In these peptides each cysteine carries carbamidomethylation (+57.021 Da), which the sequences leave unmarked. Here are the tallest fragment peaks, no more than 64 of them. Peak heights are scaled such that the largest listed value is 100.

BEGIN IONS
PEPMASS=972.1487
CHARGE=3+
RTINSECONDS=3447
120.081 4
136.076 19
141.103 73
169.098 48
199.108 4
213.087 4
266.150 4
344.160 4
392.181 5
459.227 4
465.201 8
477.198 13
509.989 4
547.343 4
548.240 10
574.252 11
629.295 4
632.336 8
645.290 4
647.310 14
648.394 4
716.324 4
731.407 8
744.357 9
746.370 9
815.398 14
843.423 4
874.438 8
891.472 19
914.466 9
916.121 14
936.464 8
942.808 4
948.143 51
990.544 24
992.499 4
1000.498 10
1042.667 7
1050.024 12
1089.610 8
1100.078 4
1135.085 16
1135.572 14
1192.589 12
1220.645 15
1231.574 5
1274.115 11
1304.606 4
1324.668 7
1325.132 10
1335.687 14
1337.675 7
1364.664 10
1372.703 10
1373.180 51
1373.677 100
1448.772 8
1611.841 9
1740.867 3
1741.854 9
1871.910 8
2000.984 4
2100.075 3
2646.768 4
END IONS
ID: APPTYDAVVQMEYLDMVVNETLRLF
P(correct): 0.90
Elemental formula: C132H204N30O40S2; Theoretical neutral mass: 2913.4293 Da; Intensity explained: 49%; Backbone bonds with an ion: 7 of 24; From protein: Cytochrome P450 3A5 (CYP3A5, P20815); Residues: 343-367; Order taken from the database: A1-P2, T4-D6, Q10-M11, E12-F25
Peaks accounted for: 1741.854: y14, 2000.984: y16, 2100.075: y17, 1100.078: y18(2+), 1135.572: y19(2+), 1325.132: y22(2+), 1373.677: y23(2+), 916.121: y23(3+), 169.098: b2, 266.150: b3, 645.290: b6, 716.324: b7, 815.398: b8, 914.466: b9, 992.499: y16-NH3(2+), 1364.664: y23-H2O(2+), 141.103: a2, 199.108: int PT, 392.181: int YLD, 459.227: int PPTY, 477.198: int PTYD, 548.240: int PTYDA, 574.252: int PPTYD, 120.081: imm. F, 136.076: imm. Y

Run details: The sample is from Homo sapiens. Acquired with HCD fragmentation.